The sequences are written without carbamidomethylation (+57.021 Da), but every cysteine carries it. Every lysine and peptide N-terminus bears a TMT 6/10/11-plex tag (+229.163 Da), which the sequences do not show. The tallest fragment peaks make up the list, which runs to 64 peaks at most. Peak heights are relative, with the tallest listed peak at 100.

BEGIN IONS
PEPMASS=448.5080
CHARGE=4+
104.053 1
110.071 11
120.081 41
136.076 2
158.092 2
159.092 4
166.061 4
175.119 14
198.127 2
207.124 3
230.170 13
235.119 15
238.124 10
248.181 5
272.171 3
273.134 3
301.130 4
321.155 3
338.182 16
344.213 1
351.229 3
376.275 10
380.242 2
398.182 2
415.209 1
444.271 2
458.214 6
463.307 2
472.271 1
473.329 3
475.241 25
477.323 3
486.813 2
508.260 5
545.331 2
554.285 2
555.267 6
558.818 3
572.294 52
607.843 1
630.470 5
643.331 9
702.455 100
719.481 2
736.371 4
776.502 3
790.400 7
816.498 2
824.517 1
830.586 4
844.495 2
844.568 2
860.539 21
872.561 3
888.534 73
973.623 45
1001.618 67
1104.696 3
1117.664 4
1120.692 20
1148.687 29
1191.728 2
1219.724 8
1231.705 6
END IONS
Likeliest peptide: KDWLFAPHYR (prob. 99%)
Modified residues: only the fixed ones
Chemical formula: C81[13C]8H129N19[15N]2O18
Calculated mass: 1790.0034 Da
Precursor mass error: -0.3 ppm
Backbone bonds with an ion: 8 of 9
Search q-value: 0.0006
Organism: Homo sapiens
Order not fixed by the main ion series: K1-D2
Ion assignments:
- 110.071: Imm-H
- 120.081: Imm-F
- 136.076: Imm-Y
- 158.092: y1-NH3
- 159.092: Imm-W
- 175.119: y1
- 207.124: internal PH-CO
- 230.170: intact tag
- 235.119: internal PH
- 238.124: y3^2
- 273.134: internal HY-CO
- 301.130: internal HY
- 321.155: y2-NH3
- 338.182: y2
- 398.182: internal PHY
- 458.214: y3-NH3
- 475.241: y3
- 554.285: y4-H2O
- 555.267: y4-NH3
- 572.294: y4
- 643.331: y5
- 702.455: b2
- 790.400: y6
- 860.539: a3
- 888.534: b3
- 973.623: a4
- 1001.618: b4
- 1120.692: a5
- 1148.687: b5
- 1191.728: a6
- 1219.724: b6

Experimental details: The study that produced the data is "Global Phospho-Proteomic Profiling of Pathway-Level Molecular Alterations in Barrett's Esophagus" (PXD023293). The sample was obtained from Homo sapiens. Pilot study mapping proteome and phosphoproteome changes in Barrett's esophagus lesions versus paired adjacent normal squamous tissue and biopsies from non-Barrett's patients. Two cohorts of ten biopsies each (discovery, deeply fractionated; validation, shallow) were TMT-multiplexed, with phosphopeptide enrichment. Conditions of this sample: material: esophageal biopsy; multiplexed: Barrett's esophagus, paired adjacent normal and non-Barrett's control biopsies. Peptides were generated by digestion with trypsin. MS instrument: Q Exactive HF-X. Fragments with a clear isotope pattern were recalculated as singly charged ions.